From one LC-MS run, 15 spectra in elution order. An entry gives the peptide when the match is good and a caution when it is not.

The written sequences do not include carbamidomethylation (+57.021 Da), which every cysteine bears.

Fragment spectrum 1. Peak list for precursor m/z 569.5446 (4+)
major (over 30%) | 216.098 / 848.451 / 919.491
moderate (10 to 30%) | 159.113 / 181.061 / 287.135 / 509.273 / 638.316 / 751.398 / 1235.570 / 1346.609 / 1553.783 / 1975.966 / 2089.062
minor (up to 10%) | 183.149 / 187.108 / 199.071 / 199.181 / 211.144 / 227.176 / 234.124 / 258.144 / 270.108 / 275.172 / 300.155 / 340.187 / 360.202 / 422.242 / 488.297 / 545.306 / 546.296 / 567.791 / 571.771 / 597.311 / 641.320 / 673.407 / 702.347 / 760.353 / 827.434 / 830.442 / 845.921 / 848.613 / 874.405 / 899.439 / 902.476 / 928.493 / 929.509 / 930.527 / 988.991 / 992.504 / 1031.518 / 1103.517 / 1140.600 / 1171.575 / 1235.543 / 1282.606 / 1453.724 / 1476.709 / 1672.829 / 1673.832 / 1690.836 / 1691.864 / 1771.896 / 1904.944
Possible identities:
1) SVIADVHTTEYEKEKLQER: firm, 99%
Monoisotopic mass: 2274.1492 Da; Cleavages seen: 9 of 18
Fragment ions:
ion	m/z
y16	1975.966
y17	2089.062
y12	1553.783
y2-NH3	287.135
a2	159.113
y13	1690.836
y15	1904.944
y13-NH3	1673.832
y13^2+	845.921
y14-H2O	1771.896
y13-H2O	1672.829
b2	187.108
int IAD	300.155
y4	545.306
y5	673.407
y7	930.527
y14^3+	597.311

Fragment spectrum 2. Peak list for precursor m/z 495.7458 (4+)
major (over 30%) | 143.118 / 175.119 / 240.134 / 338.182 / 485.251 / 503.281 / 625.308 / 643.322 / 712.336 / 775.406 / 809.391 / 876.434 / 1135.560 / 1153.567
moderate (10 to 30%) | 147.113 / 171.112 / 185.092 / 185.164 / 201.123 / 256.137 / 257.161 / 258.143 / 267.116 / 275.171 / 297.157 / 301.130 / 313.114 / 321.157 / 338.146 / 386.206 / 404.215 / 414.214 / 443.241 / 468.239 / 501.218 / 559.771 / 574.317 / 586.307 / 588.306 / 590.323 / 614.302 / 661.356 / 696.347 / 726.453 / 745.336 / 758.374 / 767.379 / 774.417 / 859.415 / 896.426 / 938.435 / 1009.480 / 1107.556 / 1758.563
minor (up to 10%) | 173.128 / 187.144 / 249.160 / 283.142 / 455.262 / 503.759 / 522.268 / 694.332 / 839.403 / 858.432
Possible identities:
1) EKGPQLYHAEPSGTFYR: good, 90%
Monoisotopic mass: 1978.9537 Da; Cleavages seen: 7 of 16
Fragment ions:
ion	m/z
y3	485.251
y2	338.182
b10-H2O	1135.560
y7-H2O	809.391
y5-H2O	625.308
y5	643.322
b10	1153.567
y1	175.119
y6-H2O	712.336
b2-H2O	240.134
y4	586.307
b2	258.143
b8-H2O^2+	468.239
y9-H2O	1009.480
y7^2+	414.214
int YH	301.130
y8-H2O	938.435
y2-NH3	321.157
b3-H2O	297.157
int HAE	338.146
int PS	185.092
int GPQ	283.142
b5-H2O	522.268
b9-H2O^2+	503.759

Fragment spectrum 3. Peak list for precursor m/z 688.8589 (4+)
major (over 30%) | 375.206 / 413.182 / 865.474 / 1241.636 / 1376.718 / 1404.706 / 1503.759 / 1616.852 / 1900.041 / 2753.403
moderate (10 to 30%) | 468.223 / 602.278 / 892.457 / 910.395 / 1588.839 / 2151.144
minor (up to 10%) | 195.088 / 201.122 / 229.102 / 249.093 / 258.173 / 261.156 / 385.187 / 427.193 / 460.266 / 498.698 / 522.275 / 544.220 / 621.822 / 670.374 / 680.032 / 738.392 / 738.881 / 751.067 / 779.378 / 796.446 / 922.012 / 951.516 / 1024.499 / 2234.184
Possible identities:
1) VGDRGALGRTSGNYVIIIGHNPDENK: good, 90%
Monoisotopic mass: 2751.4052 Da; Cleavages seen: 9 of 25
Fragment ions:
ion	m/z
b16	1616.852
b15	1503.759
b14	1404.706
precursor^2+	1376.718
b17^2+	865.474
b19	1900.041
b13	1241.636
b21	2151.144
y5	602.278
y8	910.395
b5-NH3	468.223
b18^2+	922.012
y2	261.156
y7^2+	427.193
int GH	195.088

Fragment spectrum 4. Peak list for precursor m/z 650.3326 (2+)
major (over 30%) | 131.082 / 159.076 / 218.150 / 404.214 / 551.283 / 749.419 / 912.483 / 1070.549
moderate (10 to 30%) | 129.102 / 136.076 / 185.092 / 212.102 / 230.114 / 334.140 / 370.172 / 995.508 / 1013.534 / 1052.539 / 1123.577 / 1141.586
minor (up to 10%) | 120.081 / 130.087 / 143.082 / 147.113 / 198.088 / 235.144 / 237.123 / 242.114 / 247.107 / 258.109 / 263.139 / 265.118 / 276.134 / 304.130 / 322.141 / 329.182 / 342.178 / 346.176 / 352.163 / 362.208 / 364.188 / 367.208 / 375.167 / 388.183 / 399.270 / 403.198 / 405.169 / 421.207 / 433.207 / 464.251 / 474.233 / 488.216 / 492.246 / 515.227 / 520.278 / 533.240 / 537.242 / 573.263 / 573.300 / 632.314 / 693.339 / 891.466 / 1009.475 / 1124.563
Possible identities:
1) SAAGTYVVFGEAK: firm, 99%
Monoisotopic mass: 1298.6507 Da; Cleavages seen: 9 of 12
Fragment ions:
ion	m/z
b2	159.076
y7	749.419
a2	131.082
y5	551.283
y8	912.483
y10	1070.549
y4	404.214
y2	218.150
b3	230.114
y11	1141.586
y9	1013.534
y10-H2O	1052.539
imm Y	136.076
y1-H2O	129.102
b5-H2O	370.172
b3-H2O	212.102
int FGE	334.140
y11-H2O	1123.577
y1	147.113
y3-H2O	329.182
int GTY-H2O	304.130
int YV	263.139
int GTYV	421.207
int TY-CO	237.123
b6-H2O	533.240
int TY	265.118
int VFGE	433.207
int YV-CO	235.144
int TYV	364.188
b5	388.183
imm F	120.081
int TY-H2O	247.107
y11-NH3	1124.563
int TYV-H2O	346.176
int GTY	322.141
y1-NH3	130.087
int GEA	258.109
int YVV	362.208
int AA	143.082

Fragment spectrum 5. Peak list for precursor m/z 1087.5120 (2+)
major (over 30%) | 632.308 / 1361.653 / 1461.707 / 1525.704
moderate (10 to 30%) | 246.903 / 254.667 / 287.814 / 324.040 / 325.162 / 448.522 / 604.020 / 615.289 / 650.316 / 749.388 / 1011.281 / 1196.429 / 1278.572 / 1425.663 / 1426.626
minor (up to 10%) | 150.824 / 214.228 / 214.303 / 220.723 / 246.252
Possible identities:
1) SAAGTYVVFGEAKVDDM(+15.99)NQR: tentative, 60%
Fragment ions:
ion	m/z
y12-CH4SO	1361.653
b7-H2O	632.308
y12	1425.663
y11	1278.572
b8	749.388
y5-CH4SO	615.289
b7	650.316

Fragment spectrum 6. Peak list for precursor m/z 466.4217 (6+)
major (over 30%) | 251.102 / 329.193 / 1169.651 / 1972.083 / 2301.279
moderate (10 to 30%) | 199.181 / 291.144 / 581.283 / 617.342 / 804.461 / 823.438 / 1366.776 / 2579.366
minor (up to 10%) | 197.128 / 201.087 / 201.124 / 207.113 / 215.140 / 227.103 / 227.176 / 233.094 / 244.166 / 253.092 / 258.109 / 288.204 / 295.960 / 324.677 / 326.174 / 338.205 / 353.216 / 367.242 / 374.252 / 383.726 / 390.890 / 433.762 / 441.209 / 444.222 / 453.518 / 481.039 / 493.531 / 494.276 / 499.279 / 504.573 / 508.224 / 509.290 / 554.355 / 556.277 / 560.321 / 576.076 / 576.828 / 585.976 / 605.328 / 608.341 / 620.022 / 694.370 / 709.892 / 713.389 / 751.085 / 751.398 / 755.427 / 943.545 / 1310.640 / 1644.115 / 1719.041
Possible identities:
1) TLDYAERHGYIRGVVKQIIHDPGR: good, 90%
Monoisotopic mass: 2792.4834 Da; Cleavages seen: 6 of 23
Fragment ions:
ion	m/z
y3	329.193
y20	2301.279
y5	581.283
y22	2579.366
y5^2+	291.144
y6	694.370
b2	215.140
y4	444.222
b2-H2O	197.128

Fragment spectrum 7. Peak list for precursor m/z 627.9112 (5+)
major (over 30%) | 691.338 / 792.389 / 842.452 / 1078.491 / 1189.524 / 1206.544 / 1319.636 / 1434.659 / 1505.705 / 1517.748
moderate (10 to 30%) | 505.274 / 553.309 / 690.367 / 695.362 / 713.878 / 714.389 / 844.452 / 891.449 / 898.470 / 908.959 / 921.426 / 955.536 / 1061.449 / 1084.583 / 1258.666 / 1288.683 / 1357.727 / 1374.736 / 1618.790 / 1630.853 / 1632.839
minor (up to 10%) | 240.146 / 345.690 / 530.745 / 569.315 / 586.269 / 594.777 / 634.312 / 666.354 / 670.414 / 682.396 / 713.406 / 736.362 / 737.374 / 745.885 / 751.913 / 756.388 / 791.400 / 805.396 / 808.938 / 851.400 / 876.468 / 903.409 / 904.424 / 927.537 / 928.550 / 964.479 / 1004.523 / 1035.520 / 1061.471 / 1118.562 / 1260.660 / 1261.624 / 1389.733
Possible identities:
1) NAADGLKGRVFEVCLADLQGSEDHSYRK: good, 90%
Monoisotopic mass: 3134.5203 Da; Cleavages seen: 11 of 27
Fragment ions:
ion	m/z
y9	1078.491
y12	1434.659
y10-NH3	1189.524
b14	1517.748
y13	1505.705
b16-H2O^2+	842.452
y11	1319.636
y10	1206.544
b13	1357.727
y5	690.367
b12	1258.666
b17^2+	908.959
y14	1618.790
y4	553.309
b15	1630.853
y10-H2O^2+	594.777
y9-H2O^2+	530.745
y6	805.396
y9-NH3	1061.471
y5^2+	345.690
Likely also present: QRGNLIYAIDSPDVYR/3 at m/z 627.33, with b5 569.315, b6 682.396, y6 736.362, y8 964.479

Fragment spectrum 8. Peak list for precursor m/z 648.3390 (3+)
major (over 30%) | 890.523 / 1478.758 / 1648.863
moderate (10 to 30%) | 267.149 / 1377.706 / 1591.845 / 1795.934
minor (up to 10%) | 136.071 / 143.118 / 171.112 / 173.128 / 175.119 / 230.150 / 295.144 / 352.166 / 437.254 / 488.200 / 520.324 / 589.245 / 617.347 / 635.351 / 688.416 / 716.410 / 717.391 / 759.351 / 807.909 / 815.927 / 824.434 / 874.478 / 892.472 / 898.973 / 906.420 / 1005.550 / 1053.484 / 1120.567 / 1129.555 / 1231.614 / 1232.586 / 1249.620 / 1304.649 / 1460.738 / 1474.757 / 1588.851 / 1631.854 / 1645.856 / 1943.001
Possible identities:
1) FFGLTKEDDVRDFVVR: firm, 99%
Monoisotopic mass: 1941.9949 Da; Cleavages seen: 12 of 15
Fragment ions:
ion	m/z
y14	1648.863
y7	890.523
y12	1478.758
y15	1795.934
y11	1377.706
a2	267.149
y13	1591.845
b3	352.166
y10	1249.620
y4	520.324
precursor	1943.001
y8	1005.550
y1	175.119
b2	295.144
y9	1120.567
y5	635.351
b9	1053.484
y10-NH3	1232.586
int TK	230.150
y7-NH3^2+	437.254
y12-H2O	1460.738
y5-H2O	617.347
y14-H2O^2+	815.927
int GL-CO	143.118
y10-H2O	1231.614
int KEDD	488.200
int GL	171.112

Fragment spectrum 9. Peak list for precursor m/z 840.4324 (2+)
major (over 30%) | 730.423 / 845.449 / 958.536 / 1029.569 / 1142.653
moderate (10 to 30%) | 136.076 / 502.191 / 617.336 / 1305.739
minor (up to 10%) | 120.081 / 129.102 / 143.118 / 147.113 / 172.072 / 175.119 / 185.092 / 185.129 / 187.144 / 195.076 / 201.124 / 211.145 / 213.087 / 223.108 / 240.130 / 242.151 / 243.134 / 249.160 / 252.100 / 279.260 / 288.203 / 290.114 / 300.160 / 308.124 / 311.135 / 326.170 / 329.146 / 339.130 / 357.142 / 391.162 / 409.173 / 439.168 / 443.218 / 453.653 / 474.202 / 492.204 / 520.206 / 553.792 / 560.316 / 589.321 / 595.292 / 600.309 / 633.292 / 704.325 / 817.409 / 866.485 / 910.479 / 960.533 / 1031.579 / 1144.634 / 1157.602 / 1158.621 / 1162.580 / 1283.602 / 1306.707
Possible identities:
1) ETGSYLAIDLGGTNLR: firm, 99%
Monoisotopic mass: 1678.8526 Da; Cleavages seen: 9 of 15
Fragment ions:
ion	m/z
y10	1029.569
y8	845.449
y9	958.536
y7	730.423
y11	1142.653
y6	617.336
imm Y	136.076
b4-H2O	357.142
b5-H2O	520.206
b6-H2O	633.292
y1	175.119
y5	560.316
b7-H2O	704.325
int GSY-H2O	290.114
b8-H2O	817.409
y2	288.203
int TGSY	409.173
y6-NH3	600.309
int GSY	308.124
b2-H2O	213.087
int LA	185.129

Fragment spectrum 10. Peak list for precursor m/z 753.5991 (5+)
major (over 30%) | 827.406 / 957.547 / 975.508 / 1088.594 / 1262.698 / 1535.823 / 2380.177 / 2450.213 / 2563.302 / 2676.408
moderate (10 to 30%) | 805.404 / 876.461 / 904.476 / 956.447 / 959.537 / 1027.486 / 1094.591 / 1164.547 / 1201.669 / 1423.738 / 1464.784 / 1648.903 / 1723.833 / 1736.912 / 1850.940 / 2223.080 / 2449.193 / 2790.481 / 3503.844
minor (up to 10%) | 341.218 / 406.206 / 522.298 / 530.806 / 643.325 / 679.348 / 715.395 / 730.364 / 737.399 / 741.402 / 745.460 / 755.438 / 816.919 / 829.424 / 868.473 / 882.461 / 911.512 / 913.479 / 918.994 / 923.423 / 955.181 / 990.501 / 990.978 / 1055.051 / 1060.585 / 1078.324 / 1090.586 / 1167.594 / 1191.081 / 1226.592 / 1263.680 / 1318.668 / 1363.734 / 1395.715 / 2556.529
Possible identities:
1) LM(+15.99)SRPFGVALLIAGVDKEKGPQLYHAEPSGTFYR: good, 90%
Monoisotopic mass: 3762.9556 Da; Cleavages seen: 16 of 33
Fragment ions:
ion	m/z
y22	2450.213
y23	2563.302
b9	975.508
y7	827.406
b10	1088.594
b18^2+	957.547
y24	2676.408
b8	904.476
y16	1850.940
y10	1164.547
b11	1201.669
y9	1027.486
y19	2223.080
b7	805.404
y32	3503.844
b26-H2O	2790.481
y8	956.447
y17^2+	990.501
y6	730.364
b9-CH4SO	911.512
b7-CH4SO	741.402
y5	643.325
int GVAL	341.218

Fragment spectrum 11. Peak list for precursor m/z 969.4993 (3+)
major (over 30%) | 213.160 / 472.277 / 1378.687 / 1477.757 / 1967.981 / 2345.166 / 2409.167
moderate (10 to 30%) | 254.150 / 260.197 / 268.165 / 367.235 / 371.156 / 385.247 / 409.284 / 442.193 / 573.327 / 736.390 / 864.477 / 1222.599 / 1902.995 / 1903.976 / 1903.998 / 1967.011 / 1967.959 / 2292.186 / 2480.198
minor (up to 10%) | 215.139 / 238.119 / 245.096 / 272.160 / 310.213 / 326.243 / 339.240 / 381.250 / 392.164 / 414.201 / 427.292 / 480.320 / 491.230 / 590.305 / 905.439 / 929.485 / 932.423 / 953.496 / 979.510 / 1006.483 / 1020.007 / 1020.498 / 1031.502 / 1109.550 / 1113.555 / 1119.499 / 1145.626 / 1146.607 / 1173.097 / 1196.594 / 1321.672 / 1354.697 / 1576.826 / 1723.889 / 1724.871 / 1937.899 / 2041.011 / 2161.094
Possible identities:
1) VIITAPSADAPM(+15.99)FVVGVNEDKYTPDLK: firm, 99%
Monoisotopic mass: 2905.4783 Da; Cleavages seen: 18 of 26
Fragment ions:
ion	m/z
y22	2409.167
y12	1378.687
y13	1477.757
y17	1967.981
y22-CH4SO	2345.166
b2	213.160
y4	472.277
y10	1222.599
y2	260.197
y7	864.477
b4-H2O	409.284
int PSAD	371.156
y17-CH4SO	1903.976
int PSADA	442.193
y23	2480.198
y6	736.390
y5	573.327
int PM(+15.99)FV	491.230
y15	1723.889
y14	1576.826
b5-H2O	480.320
y8	979.510
y20-CH4SO	2161.094
int PM(+15.99)FVV	590.305
int PM(+15.99)F	392.164
b3	326.243
y18^2+	1020.007
b4	427.292
int IT	215.139
int PM(+15.99)	245.096
y11	1321.672

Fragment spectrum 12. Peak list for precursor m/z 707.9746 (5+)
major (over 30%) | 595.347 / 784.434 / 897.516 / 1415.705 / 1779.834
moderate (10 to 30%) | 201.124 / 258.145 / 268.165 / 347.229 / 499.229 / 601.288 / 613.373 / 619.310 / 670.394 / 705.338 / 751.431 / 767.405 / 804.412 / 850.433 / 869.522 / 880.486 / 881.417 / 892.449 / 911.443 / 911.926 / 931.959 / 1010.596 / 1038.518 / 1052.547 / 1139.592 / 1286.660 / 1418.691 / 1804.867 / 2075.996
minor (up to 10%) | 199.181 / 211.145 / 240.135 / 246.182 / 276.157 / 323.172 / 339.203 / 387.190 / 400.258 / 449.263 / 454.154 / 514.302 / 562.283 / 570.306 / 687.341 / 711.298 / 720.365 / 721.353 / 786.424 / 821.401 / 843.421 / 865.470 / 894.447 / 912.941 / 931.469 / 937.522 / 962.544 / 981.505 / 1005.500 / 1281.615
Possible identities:
1) ASNDLINKDFYHLSTAAVDVKTVAPNGVTFTVK: good, 90%
Monoisotopic mass: 3534.8358 Da; Cleavages seen: 10 of 32
Fragment ions:
ion	m/z
y5	595.347
b19	2075.996
b12	1418.691
b19^2+	1038.518
y3	347.229
y7	751.431
b11	1281.615
b17^2+	931.469
y6-NH3^2+	339.203
y9	962.544
y8	865.470
y2	246.182

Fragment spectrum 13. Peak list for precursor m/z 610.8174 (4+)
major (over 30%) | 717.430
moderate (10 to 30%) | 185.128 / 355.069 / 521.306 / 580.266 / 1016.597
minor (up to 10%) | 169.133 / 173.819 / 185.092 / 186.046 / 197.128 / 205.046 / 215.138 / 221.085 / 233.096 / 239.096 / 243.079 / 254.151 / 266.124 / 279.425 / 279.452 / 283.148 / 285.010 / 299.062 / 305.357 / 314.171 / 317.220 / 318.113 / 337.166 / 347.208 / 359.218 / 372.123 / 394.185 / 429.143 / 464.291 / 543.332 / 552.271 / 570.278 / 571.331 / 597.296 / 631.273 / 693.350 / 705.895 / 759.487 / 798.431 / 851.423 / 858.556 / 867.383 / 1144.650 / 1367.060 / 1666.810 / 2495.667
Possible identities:
1) AIEMEGLTWGAHQWIPVGFGIK: good, 90%
Monoisotopic mass: 2439.2409 Da; Cleavages seen: 10 of 21
Fragment ions:
ion	m/z
y7	717.430
y5	521.306
b2	185.128
y9	1016.597
y7^2+	359.218
y3	317.220
y10	1144.650
b3	314.171
b6	631.273
y14^2+	798.431
int HQ	266.124
int PV-CO	169.133
int PV	197.128
int GAHQ	394.185
int LT	215.138
y4	464.291
int MEG	318.113
int PVG	254.151

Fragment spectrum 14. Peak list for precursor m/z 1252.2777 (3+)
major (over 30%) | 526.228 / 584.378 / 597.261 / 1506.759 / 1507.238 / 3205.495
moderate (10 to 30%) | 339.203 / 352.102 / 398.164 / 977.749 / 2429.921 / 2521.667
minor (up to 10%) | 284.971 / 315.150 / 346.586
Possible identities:
1) (-17.03)-QATGGQAFPQLIFDHWQVMSGDVTDENSKPGAIVK: tentative, 60%
Fragment ions:
ion	m/z
b7	597.261
y6	584.378
b6	526.228
b5	398.164
int PQL	339.203

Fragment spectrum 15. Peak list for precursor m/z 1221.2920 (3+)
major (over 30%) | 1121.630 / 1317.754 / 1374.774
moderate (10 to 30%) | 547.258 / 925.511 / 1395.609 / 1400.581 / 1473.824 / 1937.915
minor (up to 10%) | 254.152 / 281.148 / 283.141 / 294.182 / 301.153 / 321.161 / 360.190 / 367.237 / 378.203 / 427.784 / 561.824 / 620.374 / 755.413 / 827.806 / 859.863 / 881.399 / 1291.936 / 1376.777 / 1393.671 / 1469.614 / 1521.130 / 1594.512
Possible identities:
1) LTYVGSSDSLDHDQELDSILVGPVPVGINSFLFK: tentative, 60%
Fragment ions:
ion	m/z
y13	1374.774
y10	1121.630
y12	1317.754
y8	925.511
y14	1473.824
y6	755.413
b3-H2O	360.190
b3	378.203
y2	294.182

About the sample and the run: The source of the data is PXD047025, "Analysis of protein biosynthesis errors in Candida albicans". The analysed material came from Candida albicans. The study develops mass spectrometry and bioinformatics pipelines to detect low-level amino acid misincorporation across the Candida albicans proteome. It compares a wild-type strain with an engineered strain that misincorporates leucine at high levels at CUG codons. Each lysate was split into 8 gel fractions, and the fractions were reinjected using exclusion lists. Experimental condition: strain: T0; genotype: wild type; material: cells; medium: YPD; time: exponential phase (OD 1.0-1.5). Digestion of the proteins employed trypsin. Recorded on Q Exactive.